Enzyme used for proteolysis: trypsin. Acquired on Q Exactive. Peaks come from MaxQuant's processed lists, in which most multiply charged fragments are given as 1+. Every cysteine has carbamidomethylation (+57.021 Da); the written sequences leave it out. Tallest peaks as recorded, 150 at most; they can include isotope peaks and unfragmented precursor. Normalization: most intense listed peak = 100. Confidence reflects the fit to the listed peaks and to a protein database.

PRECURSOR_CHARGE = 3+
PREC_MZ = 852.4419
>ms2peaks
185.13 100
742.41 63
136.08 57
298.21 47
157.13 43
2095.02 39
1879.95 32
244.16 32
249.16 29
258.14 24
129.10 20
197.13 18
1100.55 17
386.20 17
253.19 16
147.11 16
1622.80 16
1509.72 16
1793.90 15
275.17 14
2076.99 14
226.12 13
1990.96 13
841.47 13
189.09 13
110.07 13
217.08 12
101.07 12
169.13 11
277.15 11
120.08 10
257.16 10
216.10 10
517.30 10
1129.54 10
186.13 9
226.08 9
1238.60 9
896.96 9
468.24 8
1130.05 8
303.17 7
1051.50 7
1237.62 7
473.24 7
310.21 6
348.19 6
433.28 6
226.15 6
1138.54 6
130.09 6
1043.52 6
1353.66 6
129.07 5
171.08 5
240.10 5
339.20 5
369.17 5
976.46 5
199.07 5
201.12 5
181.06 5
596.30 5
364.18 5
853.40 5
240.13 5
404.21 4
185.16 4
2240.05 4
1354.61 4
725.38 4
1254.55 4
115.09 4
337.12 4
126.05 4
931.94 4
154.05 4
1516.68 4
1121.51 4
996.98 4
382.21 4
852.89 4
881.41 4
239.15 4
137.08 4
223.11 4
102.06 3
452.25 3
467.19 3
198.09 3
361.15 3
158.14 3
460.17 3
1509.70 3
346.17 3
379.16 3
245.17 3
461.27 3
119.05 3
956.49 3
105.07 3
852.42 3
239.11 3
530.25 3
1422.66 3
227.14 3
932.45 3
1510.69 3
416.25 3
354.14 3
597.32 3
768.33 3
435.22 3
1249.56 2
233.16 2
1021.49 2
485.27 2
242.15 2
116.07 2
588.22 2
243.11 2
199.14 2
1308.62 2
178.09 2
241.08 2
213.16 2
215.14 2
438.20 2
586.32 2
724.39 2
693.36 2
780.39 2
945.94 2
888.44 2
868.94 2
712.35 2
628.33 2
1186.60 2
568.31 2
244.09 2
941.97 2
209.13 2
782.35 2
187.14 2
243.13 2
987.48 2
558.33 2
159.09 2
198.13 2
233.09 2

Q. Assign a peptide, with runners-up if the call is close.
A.
  LALYSQSGLLSNAHGSDVPQLEQK (secure)

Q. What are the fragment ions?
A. 101.07 (Q immonium) | 102.06 (E immonium) | 110.07 (H immonium) | 129.10 (y1-H2O+) | 130.09 (y1-NH3+) | 136.08 (Y immonium) | 137.08 (Y immonium 13C) | 147.11 (y1+) | 157.13 (a2+) | 158.14 (a2+ 13C) | 169.13 (internal VP-CO) | 185.13 (b2+) | 186.13 (b2+ 13C) | 197.13 (internal VP) | 198.09 (internal SQ-H2O) | 198.13 (internal VP 13C) | 201.12 (internal LS) | 215.14 (internal LE-CO) | 216.10 (internal SQ) | 226.12 (internal PQ) | 242.15 (internal QL) | 243.13 (internal LE) | 249.16 (internal LY-CO) | 257.16 (y2-H2O+) | 258.14 (y2-NH3+) | 275.17 (y2+) | 277.15 (internal LY) | 298.21 (b3+) | 339.20 (internal PQL) | 346.17 (internal LYS-H2O) | 348.19 (internal ALY) | 364.18 (internal LYS) | 386.20 (y3-H2O+) | 404.21 (y3+) | 433.28 (a4+) | 435.22 (internal ALYS) | 461.27 (b4+) | 468.24 (internal PQLE) | 517.30 (y4+) | 596.30 (internal PQLEQ) | 628.33 (y5-NH3+) | 724.39 (y6-H2O+) | 725.38 (y6-NH3+) | 742.41 (y6+) | 841.47 (y7+) | 888.44 (y17-NH3++) | 896.96 (y17++) | 1100.55 (y10+) | 1129.54 (y21++) | 1237.62 (y11+) | 1509.72 (y14+) | 1622.80 (y15+) | 1879.95 (y18+) | 1990.96 (y19-NH3+) | 2095.02 (y20+)

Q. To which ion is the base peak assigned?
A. Peak at m/z 185.13, assigned b2+: the first 2 residues (LA), charge 1+.

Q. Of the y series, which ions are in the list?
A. y1, y2, y3, y4, y6, y7, y10, y11, y14, y15, y17, y18, y20 and y21.

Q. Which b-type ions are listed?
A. b2, b3 and b4.

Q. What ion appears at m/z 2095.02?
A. The ion at m/z 2095.02 is y20+, corresponding to the last 20 residues (SQSGLLSNAHGSDVPQLEQK), charge 1+.